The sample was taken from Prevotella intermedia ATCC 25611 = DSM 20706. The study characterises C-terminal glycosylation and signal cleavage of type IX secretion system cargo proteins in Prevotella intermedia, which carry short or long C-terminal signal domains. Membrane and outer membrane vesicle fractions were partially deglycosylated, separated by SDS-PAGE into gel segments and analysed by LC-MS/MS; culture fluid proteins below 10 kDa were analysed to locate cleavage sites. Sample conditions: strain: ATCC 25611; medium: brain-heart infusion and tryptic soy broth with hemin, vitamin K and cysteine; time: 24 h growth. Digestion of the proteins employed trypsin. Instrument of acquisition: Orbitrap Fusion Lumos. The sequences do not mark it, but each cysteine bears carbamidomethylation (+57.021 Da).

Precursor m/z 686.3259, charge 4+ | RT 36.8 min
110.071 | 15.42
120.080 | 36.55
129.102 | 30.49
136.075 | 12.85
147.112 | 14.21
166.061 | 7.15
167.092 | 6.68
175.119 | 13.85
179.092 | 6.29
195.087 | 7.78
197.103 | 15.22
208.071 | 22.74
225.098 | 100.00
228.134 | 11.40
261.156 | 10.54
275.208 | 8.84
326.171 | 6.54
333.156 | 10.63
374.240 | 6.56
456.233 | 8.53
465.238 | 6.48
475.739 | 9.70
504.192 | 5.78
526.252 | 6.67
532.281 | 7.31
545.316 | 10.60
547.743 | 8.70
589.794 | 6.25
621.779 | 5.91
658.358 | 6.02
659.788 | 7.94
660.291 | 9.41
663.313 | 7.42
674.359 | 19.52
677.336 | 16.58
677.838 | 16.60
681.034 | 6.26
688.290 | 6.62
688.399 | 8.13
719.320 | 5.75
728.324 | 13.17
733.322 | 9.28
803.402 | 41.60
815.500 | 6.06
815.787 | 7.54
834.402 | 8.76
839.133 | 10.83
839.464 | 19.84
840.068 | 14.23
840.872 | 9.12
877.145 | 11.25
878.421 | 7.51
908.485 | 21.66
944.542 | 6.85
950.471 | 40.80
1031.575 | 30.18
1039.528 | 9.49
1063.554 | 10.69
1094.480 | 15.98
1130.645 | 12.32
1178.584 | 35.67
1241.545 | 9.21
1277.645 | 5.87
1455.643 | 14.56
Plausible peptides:
  SHPLDAEHTSN[+0.9840]GAFVDLFEENQKR (85%)
  other (15%)
Modified residues: deamidation on N11 | Formula: C118H176N34O42 | Monoisotopic mass: 2741.2681 Da | Precursor mass error: +2.3 ppm | Explained intensity: 49% | Bond coverage: 11 of 23 | Measured neutral mass: 2741.274 Da
Ions assigned:
110.071 | 15.42 Imm-H
120.080 | 36.55 Imm-F
129.102 | 30.49 ?
136.075 | 12.85 ?
147.112 | 14.21 ?
166.061 | 7.15 ?
167.092 | 6.68 ?
175.119 | 13.85 y1
179.092 | 6.29 ?
195.087 | 7.78 ?
197.103 | 15.22 a2
208.071 | 22.74 ?
225.098 | 100.00 b2
228.134 | 11.40 ?
261.156 | 10.54 ?
275.208 | 8.84 ?
326.171 | 6.54 int. PLD
333.156 | 10.63 ?
374.240 | 6.56 ?
456.233 | 8.53 ?
465.238 | 6.48 ?
475.739 | 9.70 y7^2
504.192 | 5.78 ?
526.252 | 6.67 int. PLDAE
532.281 | 7.31 y8^2
545.316 | 10.60 y4
547.743 | 8.70 ?
589.794 | 6.25 y9^2
621.779 | 5.91 ?
658.358 | 6.02 ?
659.788 | 7.94 b13^2
660.291 | 9.41 b13^2 13C
663.313 | 7.42 int. PLDAEH
674.359 | 19.52 y5
677.336 | 16.58 ?
677.838 | 16.60 ?
681.034 | 6.26 ?
688.290 | 6.62 ?
688.399 | 8.13 ?
719.320 | 5.75 ?
728.324 | 13.17 ?
733.322 | 9.28 b14^2
803.402 | 41.60 y6
815.500 | 6.06 ?
815.787 | 7.54 ?
834.402 | 8.76 y14^2
839.133 | 10.83 ?
839.464 | 19.84 ?
840.068 | 14.23 y22^3
840.872 | 9.12 ?
877.145 | 11.25 ?
878.421 | 7.51 ?
908.485 | 21.66 ?
944.542 | 6.85 ?
950.471 | 40.80 y7
1031.575 | 30.18 ?
1039.528 | 9.49 ?
1063.554 | 10.69 y8
1094.480 | 15.98 ?
1130.645 | 12.32 ?
1178.584 | 35.67 y9
1241.545 | 9.21 ?
1277.645 | 5.87 y10
1455.643 | 14.56 ?